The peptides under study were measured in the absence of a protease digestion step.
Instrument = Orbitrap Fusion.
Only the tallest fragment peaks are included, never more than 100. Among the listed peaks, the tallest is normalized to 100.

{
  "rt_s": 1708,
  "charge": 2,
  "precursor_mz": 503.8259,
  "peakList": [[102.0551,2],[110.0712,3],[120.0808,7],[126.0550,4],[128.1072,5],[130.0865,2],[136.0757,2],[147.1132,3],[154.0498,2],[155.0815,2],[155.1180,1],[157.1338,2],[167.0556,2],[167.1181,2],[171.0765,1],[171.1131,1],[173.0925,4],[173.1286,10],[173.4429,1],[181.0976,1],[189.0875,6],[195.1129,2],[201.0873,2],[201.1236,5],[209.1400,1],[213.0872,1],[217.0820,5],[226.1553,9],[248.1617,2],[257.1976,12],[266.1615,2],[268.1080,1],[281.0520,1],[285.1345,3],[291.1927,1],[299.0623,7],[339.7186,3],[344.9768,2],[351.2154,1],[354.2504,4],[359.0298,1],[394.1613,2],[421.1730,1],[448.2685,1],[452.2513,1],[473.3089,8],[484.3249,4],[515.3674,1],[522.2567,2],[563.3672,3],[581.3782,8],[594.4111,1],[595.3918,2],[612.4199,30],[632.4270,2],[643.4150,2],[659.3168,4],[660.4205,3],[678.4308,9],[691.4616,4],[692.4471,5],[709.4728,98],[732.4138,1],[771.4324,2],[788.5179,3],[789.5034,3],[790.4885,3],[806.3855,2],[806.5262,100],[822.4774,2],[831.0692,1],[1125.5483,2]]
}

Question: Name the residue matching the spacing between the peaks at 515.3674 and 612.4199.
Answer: The gap amounts to 97.0525; the matching residue is proline (P) at residue mass 97.0528.

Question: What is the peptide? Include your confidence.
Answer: VTPPPRLVK (99%)

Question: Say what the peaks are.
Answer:
* 130.09 = y1-NH3+
* 147.11 = y1+
* 167.12 = int PP-CO
* 173.13 = a2+
* 195.11 = int PP
* 201.12 = b2+
* 351.22 = int PPR
* 448.27 = int PPPR
* 515.37 = y4+
* 563.37 = int PPRLV
* 595.39 = y5-NH3+
* 612.42 = y5+
* 660.42 = int PPPRLV
* 692.45 = y6-NH3+
* 709.47 = y6+
* 789.50 = y7-NH3+
* 806.53 = y7+
Likely also present: SEFGIPKKT, charge 2, m/z 503.78; its peaks: b2+ 217.08, y2+ 248.16, b4+ 421.17, y4+ 473.31, y6+ 643.42, y7+ 790.49